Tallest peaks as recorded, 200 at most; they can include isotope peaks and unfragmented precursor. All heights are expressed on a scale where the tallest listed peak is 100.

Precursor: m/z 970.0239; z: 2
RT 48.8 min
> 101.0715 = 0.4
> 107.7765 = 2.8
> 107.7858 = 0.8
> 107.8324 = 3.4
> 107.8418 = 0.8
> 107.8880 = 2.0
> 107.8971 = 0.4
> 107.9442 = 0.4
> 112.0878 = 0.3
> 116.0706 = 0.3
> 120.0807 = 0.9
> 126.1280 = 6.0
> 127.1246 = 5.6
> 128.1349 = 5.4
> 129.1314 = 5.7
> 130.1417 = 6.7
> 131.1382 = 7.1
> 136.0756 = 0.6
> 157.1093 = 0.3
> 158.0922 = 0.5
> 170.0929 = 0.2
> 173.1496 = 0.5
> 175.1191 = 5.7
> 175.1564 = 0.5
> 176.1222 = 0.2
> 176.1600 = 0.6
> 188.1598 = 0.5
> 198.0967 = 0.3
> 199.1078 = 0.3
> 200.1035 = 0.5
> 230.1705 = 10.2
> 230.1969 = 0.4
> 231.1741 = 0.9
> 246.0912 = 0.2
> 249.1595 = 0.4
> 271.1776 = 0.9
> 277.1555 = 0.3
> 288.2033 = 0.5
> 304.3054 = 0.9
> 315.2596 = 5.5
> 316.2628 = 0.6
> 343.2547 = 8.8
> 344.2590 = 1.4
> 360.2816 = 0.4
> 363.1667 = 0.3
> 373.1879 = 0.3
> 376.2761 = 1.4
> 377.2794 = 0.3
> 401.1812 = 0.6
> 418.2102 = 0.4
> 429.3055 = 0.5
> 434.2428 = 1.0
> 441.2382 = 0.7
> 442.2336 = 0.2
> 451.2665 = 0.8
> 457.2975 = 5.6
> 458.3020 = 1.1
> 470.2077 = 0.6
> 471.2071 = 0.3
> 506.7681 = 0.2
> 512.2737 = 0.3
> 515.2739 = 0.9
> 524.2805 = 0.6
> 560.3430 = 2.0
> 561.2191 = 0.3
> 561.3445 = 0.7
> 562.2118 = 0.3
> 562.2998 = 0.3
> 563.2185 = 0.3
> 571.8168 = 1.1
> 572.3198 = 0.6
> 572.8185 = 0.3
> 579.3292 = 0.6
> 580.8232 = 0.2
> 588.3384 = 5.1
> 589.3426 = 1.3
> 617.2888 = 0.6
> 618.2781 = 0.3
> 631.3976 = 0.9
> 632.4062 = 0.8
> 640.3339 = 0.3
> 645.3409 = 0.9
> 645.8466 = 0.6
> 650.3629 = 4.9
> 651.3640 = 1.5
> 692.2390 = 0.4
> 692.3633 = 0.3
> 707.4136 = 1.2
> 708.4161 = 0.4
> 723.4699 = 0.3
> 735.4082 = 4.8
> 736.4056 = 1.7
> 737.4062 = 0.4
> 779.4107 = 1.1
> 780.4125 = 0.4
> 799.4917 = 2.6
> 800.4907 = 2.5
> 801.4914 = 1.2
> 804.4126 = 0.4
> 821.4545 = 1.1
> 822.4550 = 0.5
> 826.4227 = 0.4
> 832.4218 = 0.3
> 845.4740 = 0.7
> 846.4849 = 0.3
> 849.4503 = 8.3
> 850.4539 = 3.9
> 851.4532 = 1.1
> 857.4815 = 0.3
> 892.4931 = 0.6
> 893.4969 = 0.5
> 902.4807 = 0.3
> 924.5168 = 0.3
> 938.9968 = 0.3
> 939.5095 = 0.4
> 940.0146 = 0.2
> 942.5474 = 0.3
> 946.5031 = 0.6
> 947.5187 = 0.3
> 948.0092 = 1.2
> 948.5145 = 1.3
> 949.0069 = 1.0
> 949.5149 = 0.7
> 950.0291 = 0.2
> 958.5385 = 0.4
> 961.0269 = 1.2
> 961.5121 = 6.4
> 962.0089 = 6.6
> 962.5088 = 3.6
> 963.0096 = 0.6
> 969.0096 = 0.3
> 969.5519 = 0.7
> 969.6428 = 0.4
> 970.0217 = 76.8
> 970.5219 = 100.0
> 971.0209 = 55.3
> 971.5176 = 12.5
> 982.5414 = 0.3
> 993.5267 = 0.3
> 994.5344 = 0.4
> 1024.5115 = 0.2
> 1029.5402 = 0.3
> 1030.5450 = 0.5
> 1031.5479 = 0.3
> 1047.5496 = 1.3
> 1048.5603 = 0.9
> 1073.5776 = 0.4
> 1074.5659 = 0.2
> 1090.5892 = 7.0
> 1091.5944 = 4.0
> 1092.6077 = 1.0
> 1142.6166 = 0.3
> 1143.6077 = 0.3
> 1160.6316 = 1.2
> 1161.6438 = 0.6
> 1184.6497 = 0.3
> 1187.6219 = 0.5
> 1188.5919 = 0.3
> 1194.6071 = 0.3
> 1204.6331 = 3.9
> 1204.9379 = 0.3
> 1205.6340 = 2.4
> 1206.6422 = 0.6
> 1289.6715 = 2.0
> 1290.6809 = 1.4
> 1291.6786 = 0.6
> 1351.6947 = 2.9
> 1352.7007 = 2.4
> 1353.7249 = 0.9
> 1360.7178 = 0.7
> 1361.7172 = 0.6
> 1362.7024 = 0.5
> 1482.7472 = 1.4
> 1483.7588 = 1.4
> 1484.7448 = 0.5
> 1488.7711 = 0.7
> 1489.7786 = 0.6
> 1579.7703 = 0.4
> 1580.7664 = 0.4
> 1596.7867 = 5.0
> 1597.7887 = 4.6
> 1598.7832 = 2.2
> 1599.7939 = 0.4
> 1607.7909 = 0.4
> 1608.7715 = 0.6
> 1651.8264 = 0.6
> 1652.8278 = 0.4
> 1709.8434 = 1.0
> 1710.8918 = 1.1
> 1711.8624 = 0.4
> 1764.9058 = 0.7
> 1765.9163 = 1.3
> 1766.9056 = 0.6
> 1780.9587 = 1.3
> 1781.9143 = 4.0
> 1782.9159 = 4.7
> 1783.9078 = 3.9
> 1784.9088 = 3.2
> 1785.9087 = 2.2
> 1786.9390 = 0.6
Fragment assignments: 175.1191 (y1+ +R); 288.2033 (y2+ +I); 451.2665 (y3+ +Y); 579.3292 (y4+ +Q); 650.3629 (y5+ +A); 779.4107 (y6+ +E); 892.4931 (y7+ +L); 1090.5892 (y9+ +PT); 1204.6331 (y10+ +N); 1351.6947 (y11+ +F); 1482.7472 (y12+ +M); 1596.7867 (y13+ +N); 343.2547 (b1+ +[TMT6plex]-I); 457.2975 (b2+ +N); 588.3384 (b3+ +M); 735.4082 (b4+ +F); 849.4503 (b5+ +N); 946.5031 (b6+ +P); 1047.5496 (b7+ +T); 1160.6316 (b8+ +L); 1289.6715 (b9+ +E); 1360.7178 (b10+ +A); 1488.7711 (b11+ +Q); 1651.8264 (b12+ +Y); 1764.9058 (b13+ +I); 157.1093 (y1-H2O+); 158.0922 (y1-NH3+); 271.1776 (y2-NH3+); 434.2428 (y3-NH3+); 562.2998 (y4-NH3+); 1579.7703 (y13-NH3+); 832.4218 (b5-NH3+); 1029.5402 (b7-H2O+); 1142.6166 (b8-H2O+); 315.2596 (a1+); 429.3055 (a2+); 560.3430 (a3+); 707.4136 (a4+); 821.4545 (a5+); 961.5121 (prec-NH3++); 970.0217 (prec++); 199.1078 (internal-PT); 200.1035 (internal-AQ); 246.0912 (internal-NM); 249.1595 (internal-YI-CO); 277.1555 (internal-YI); 363.1667 (internal-AQY); 441.2382 (internal-PTLE); 442.2336 (internal-LEAQ); 512.2737 (internal-PTLEA); 640.3339 (internal-PTLEAQ); 101.0715 (immonium Q); 112.0878 (immonium R-NH3); 120.0807 (immonium F); 136.0756 (immonium Y); 230.1705 (cleaved tag); 126.1280 (tag reporter); 127.1246 (tag reporter); 128.1349 (tag reporter); 129.1314 (tag reporter); 130.1417 (tag reporter); 131.1382 (tag reporter); 176.1222 (y1+ isotope); 231.1741 (cleaved tag isotope); 316.2628 (a1+ isotope); 344.2590 (b1+ isotope); 458.3020 (b2+ isotope); 561.3445 (a3+ isotope); 589.3426 (b3+ isotope); 651.3640 (y5+ isotope); 708.4161 (a4+ isotope); 736.4056 (b4+ isotope); 737.4062 (b4+ 2nd isotope); 780.4125 (y6+ isotope); 822.4550 (a5+ isotope); 850.4539 (b5+ isotope); 851.4532 (b5+ 2nd isotope); 893.4969 (y7+ isotope); 962.0089 (prec-NH3++ isotope); 962.5088 (prec-NH3++ 2nd isotope); 963.0096 (prec-NH3++ 3rd isotope); 970.5219 (prec++ isotope); 971.0209 (prec++ 2nd isotope); 971.5176 (prec++ 3rd isotope); 1048.5603 (b7+ isotope); 1091.5944 (y9+ isotope); 1161.6438 (b8+ isotope); 1205.6340 (y10+ isotope); 1206.6422 (y10+ 2nd isotope); 1290.6809 (b9+ isotope); 1291.6786 (b9+ 2nd isotope); 1352.7007 (y11+ isotope); 1361.7172 (b10+ isotope); 1483.7588 (y12+ isotope); 1489.7786 (b11+ isotope); 1580.7664 (y13-NH3+ isotope); 1597.7887 (y13+ isotope); 1598.7832 (y13+ 2nd isotope); 1599.7939 (y13+ 3rd isotope); 1652.8278 (b12+ isotope); 1765.9163 (b13+ isotope); 1766.9056 (b13+ 2nd isotope)
Possible identities:
1. [TMT6plex]-INMFNPTLEAQYIR [99%]
Modifications: a TMT 6/10/11-plex tag on the N-terminus
Elemental formula: C85[13C]4H140N21[15N]O24S
Calculated monoisotopic mass: 1938.0236 Da
Backbone bonds with an ion: 13 of 13
From protein: Lactadherin (Mfge8, P70490)
Position in protein: 235-248
Organism: Rattus norvegicus
Measured neutral mass: 1938.033 Da
Residues whose order the peaks leave open: none

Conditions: Biological source: Rattus norvegicus. Protease for the digest: trypsin. Instrument and fragmentation method: Q Exactive HF, HCD.